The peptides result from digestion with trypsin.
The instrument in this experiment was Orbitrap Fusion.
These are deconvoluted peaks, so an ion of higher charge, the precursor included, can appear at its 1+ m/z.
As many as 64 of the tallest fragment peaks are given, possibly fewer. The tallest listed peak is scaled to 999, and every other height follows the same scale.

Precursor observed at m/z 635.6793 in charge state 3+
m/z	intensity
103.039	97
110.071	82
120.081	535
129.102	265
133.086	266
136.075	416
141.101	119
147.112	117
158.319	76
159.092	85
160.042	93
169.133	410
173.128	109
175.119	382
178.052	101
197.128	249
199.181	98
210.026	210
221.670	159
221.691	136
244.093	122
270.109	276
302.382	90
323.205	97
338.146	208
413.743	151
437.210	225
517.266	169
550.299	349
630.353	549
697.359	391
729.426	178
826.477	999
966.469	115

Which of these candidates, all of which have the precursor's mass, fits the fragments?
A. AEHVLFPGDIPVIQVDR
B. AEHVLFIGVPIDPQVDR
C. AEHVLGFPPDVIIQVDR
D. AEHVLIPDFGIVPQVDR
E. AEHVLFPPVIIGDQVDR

A.

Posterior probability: 99%
Explained peaks:
y7 826.477
y5 630.353
imm. F 120.081
int. PV-28 169.133
y1 175.119
b5 550.299
int. PGD 270.109
int. PV 197.128
b4 437.210
b3 338.146
y6 729.426
y7^2 413.743
b9 966.469
imm. H 110.071